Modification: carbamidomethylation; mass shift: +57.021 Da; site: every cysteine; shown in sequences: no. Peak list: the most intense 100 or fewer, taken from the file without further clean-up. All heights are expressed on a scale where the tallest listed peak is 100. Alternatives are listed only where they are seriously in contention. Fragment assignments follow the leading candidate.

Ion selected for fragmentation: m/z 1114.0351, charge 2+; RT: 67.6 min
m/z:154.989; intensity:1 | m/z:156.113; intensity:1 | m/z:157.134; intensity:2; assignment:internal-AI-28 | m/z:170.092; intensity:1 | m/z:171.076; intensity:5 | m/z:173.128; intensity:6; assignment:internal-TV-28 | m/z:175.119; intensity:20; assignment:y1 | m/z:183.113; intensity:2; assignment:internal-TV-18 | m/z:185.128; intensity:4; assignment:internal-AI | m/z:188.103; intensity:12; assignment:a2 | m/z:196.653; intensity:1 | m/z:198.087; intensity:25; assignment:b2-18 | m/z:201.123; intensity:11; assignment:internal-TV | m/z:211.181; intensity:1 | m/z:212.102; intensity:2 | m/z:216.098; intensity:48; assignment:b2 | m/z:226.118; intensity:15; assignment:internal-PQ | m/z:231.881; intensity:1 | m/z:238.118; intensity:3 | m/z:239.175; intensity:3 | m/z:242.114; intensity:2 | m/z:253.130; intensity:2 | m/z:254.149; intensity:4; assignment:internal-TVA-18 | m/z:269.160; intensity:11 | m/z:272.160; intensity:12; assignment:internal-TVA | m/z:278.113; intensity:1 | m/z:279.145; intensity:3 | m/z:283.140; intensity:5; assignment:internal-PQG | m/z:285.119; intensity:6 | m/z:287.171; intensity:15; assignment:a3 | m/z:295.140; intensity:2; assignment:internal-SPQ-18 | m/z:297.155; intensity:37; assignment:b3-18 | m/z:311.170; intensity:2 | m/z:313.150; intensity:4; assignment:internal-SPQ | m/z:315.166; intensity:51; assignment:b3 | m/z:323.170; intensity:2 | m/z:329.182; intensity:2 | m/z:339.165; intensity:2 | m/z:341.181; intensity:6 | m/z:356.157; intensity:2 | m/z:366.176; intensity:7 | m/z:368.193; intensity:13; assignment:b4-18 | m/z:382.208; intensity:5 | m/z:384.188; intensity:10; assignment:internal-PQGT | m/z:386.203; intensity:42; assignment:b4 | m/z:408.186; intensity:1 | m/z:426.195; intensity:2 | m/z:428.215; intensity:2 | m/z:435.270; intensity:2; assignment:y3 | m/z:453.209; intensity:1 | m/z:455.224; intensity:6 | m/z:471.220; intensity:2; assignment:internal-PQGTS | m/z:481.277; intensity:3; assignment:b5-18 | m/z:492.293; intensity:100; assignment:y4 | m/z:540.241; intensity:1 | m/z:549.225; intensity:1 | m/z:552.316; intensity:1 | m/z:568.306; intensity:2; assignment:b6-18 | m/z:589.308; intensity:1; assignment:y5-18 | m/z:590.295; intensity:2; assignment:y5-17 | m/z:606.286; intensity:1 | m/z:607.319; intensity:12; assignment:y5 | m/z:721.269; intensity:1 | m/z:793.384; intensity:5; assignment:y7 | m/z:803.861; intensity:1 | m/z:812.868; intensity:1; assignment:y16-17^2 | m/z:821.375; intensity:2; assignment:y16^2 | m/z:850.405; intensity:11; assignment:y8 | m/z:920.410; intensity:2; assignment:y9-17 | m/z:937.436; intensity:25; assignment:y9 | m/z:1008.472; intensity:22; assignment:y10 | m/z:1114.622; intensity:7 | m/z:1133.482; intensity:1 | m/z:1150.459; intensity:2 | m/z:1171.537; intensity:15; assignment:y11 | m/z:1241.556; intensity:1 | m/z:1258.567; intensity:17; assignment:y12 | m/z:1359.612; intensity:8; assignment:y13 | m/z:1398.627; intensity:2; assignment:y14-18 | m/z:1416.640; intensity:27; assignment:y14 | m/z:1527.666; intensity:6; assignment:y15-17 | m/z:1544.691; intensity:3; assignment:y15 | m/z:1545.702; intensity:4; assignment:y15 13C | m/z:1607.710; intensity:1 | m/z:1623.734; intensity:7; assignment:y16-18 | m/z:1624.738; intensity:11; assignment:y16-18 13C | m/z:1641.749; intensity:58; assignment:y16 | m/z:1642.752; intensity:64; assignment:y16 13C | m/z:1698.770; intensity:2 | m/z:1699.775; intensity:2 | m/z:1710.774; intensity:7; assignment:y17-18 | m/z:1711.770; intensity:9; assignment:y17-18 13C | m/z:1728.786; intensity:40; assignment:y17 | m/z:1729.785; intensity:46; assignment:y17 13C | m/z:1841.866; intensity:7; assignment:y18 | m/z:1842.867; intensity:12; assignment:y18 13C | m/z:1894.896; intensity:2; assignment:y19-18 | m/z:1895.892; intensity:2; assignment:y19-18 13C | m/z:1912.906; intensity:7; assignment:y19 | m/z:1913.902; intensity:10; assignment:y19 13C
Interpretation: NTVAISPQGTSYASGGEDGFIR (confidence 99%)
Formula: C95H147N27O35
Calculated mass: 2226.0553 Da
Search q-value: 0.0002
Source protein: Eukaryotic translation initiation factor 3 subunit I (TIF34, P40217)
Location: 297-318
Observed mass: 2226.056 Da
Cleavage: one end was not made by the enzyme
Order not shown by the fragments: N1-T2, G16-E17, F20-I21

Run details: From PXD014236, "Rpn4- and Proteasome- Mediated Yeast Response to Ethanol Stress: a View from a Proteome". Source organism: Saccharomyces cerevisiae. Proteolytic enzyme: trypsin. The data come from Q Exactive HF.